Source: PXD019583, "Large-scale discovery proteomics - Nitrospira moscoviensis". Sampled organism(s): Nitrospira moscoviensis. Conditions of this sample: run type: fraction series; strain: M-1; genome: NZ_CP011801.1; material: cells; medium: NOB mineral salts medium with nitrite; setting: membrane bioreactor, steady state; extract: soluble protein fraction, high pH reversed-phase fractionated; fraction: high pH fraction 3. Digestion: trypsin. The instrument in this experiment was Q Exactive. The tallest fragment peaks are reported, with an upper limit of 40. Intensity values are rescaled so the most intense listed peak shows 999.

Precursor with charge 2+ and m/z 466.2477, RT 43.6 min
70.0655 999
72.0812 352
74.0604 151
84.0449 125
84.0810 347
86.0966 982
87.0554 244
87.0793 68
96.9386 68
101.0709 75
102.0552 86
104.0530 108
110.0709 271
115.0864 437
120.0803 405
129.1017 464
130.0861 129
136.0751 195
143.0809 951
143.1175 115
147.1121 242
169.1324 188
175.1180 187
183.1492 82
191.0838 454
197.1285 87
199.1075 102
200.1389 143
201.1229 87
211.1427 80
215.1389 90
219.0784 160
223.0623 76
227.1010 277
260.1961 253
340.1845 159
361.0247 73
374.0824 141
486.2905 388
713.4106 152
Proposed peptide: SMNLPEIK (prob. 0.98)
Chemical formula: C40H70N10O13S
Theoretical neutral mass: 930.4845 Da
Mass error: -3.9 ppm
Cleavages seen: 4 of 7
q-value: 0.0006
Protein match: DNA mismatch repair protein MutL (mutL, A0A0K2GGW3)
Location: 547-554
Taxon: Nitrospira moscoviensis
Interpreted peaks:
70.0655	P immonium
84.0449	E-H2O immonium
84.0810	K-NH3 immonium
86.0966	L/I immonium
87.0554	N immonium
102.0552	E immonium
104.0530	M immonium
129.1017	y1-H2O
130.0861	y1-NH3
147.1121	y1
191.0838	a2
219.0784	b2
260.1961	y2
340.1845	int. LPE
486.2905	y4
713.4106	y6